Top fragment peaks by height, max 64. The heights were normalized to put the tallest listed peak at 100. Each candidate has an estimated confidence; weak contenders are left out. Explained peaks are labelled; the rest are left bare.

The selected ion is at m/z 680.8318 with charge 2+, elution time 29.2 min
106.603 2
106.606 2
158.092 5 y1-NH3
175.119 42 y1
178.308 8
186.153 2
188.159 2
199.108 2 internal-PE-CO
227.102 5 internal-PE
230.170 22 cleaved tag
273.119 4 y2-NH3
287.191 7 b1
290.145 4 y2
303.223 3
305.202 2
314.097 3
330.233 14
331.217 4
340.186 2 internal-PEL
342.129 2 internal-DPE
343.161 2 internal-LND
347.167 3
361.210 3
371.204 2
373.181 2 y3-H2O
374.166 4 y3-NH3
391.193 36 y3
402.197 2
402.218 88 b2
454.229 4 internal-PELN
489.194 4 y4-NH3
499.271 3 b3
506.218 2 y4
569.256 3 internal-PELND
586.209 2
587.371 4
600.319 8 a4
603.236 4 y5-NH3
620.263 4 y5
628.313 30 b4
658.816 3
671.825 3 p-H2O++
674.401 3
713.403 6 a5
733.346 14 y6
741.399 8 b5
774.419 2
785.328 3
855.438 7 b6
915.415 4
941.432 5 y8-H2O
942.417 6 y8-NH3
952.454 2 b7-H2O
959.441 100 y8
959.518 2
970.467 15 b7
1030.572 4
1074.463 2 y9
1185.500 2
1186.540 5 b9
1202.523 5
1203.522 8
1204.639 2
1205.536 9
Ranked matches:
- (tmt)-GDPELNDTDR, probability 99%
Modified residues: a TMT 6/10/11-plex tag on the N-terminus; Formula: C52[13C]4H90N15[15N]O23; Calculated mass: 1359.6469 Da; Error: +1.6 ppm; Matched intensity: 82%; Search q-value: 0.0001; Source protein: Lactase/phlorizin hydrolase (Lct, F8VPT3); Taxon: Mus musculus; Neutral mass: 1359.649 Da

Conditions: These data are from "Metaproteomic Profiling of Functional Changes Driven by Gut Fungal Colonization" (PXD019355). In terms of species, the sample is from Mus musculus. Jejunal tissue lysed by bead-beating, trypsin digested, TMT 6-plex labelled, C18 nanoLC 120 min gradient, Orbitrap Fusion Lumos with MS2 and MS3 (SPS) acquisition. Conditions of this sample: material: jejunal tissue. The peptides result from digestion with trypsin. The instrument was Orbitrap Fusion Lumos, and the fragmentation method was HCD.